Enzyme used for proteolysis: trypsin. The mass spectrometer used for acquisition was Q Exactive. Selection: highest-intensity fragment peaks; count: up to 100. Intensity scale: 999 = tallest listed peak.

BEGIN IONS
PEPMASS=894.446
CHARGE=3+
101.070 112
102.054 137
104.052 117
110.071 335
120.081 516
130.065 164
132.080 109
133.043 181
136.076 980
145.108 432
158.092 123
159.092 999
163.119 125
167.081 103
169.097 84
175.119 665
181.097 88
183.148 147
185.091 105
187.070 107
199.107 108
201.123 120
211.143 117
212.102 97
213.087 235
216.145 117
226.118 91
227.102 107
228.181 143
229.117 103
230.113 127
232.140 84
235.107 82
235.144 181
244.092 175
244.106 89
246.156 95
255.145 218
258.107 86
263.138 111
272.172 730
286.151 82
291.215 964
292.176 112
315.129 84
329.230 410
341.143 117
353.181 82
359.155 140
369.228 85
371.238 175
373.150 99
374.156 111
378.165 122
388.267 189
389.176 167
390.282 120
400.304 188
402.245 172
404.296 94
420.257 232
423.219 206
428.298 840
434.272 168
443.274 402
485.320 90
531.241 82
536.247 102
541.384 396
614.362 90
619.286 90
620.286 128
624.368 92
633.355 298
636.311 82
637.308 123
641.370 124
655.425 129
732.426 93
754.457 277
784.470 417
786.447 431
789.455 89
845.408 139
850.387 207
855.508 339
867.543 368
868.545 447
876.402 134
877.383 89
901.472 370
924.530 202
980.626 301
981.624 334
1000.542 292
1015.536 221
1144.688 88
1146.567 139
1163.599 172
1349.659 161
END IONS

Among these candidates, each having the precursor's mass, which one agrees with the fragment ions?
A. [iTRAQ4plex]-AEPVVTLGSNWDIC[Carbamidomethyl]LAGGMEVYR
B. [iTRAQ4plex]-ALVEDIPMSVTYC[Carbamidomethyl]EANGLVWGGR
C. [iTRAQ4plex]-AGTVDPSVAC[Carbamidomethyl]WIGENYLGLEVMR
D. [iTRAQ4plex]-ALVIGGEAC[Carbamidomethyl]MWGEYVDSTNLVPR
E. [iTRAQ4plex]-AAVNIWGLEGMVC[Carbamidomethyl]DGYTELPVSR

[iTRAQ4plex]-ALVIGGEAC[Carbamidomethyl]MWGEYVDSTNLVPR, listed as D.

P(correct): 99%
Fragment matches:
  159.092 immonium W
  136.076 immonium Y
  428.298 b(3)
  272.172 y(2)
  175.119 y(1)
  145.108 tag ion
  786.447 y(7)
  784.470 b(7)
  329.230 b(2)
  541.384 b(4)
  901.472 y(8)
  855.508 b(8)
  1000.542 y(9)
  1015.536 b(9)
  255.145 y(2)-NH3
  400.304 a(3)
  133.043 immonium C(cam)
  235.144 internal YV-CO
  244.092 internal GGE
  371.238 y(3)
  1163.599 y(10)
  1349.659 y(12)
  1146.567 b(10)
  102.054 immonium E
  655.425 b(6)
  158.092 y(1)-NH3
  378.165 internal YVD
  216.145 b(1)
  104.052 immonium M
  263.138 internal YV
  187.070 internal GE
  373.150 internal WGE
  244.106 internal WG
  258.107 internal GEA
  315.129 internal GGEA